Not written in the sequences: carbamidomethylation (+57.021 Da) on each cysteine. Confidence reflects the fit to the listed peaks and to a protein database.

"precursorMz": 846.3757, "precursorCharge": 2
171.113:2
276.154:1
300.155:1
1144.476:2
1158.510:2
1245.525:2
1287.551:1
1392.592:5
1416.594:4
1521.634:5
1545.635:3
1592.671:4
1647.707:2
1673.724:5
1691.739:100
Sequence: VAEFTTNLMEEEEK with a sodium ion in place of a proton (+21.982 Da); the site is not settled (fairly high)
From protein: Myosin-9 (Myh9, Q8VDD5) | Protein positions: 1001-1014 | Taxon: Mus musculus | Precursor neutral mass: 1690.737 Da
Fragment assignments: 171.113 b2, 276.154 y2, 300.155 b3, 1144.476 y9, 1158.510 b10, 1245.525 y10, 1287.551 b11, 1392.592 y11, 1416.594 b12, 1521.634 y12, 1545.635 b13, 1592.671 y13, 1691.739 precursor

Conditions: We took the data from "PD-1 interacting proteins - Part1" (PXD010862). Source species: Mus musculus. Digestion was done with trypsin. The instrument used was Orbitrap Fusion Lumos. Processing: isotope clusters collapsed and converted to charge 1; other peaks left as measured.